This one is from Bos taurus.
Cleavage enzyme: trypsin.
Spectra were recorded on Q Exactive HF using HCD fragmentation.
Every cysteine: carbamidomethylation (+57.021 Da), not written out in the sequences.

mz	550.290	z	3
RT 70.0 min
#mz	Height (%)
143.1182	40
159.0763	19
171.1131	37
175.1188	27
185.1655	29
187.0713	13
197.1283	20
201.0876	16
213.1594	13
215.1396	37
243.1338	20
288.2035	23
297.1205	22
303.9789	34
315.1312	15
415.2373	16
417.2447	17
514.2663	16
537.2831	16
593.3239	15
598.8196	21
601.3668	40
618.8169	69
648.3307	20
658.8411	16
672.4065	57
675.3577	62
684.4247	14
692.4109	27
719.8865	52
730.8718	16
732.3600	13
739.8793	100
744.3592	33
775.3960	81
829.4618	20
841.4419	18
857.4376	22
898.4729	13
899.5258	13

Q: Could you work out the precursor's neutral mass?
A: 1647.848 Da = 3 × (m/z − 1.00728).

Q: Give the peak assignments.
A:
ion	m/z
a2	143.1182
b2	171.1131
y1	175.1188
int(AE)	201.0876
int(EI-CO)	215.1396
int(EI)	243.1338
y2	288.2035
y3	417.2447
y8^2+	537.2831
y9^2+	618.8169
y10^2+	675.3577
y11-H2O^2+	730.8718
y11^2+	739.8793
y12^2+	775.3960

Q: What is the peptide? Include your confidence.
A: VAEIYEEELRELR
ID confidence: secure

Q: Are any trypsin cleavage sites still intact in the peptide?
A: The sequence shows 1: after R10.

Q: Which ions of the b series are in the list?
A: b2.